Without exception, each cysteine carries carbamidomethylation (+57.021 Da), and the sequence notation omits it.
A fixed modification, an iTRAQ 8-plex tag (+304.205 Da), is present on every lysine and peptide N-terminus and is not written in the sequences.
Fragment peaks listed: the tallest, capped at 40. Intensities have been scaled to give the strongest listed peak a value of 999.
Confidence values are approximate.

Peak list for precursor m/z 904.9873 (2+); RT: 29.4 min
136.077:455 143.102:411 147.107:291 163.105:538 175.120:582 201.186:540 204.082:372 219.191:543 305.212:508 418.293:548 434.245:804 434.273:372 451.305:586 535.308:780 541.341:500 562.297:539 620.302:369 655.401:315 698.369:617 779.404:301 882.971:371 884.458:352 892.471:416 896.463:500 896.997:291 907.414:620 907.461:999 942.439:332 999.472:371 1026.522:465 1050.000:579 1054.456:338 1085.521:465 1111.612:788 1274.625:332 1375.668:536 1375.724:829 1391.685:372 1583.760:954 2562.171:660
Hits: {"ETYWGNVNPIGVR": 0.99}
PTMs: only the fixed ones | Molecular formula: C75[13C]7H125N22[15N]O23 | Share of listed intensity explained: 28% | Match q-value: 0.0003 | Measured neutral mass: 1807.960 Da
Peak labels: 136.077 imm(Y), 175.120 y1, 535.308 b2, 541.341 y5, 655.401 y6, 698.369 b3, 884.458 b4, 896.463 precursor-NH3++, 1111.612 y10, 1375.724 y12

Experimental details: Sample source (organism): Arachis hypogaea. Recorded for this sample: run type: fraction series; material: shell; extract: high-pH reversed-phase peptide fraction; itraq channels: mixed treatment conditions. Proteins were cut into peptides with trypsin. Which instrument? TripleTOF 5600.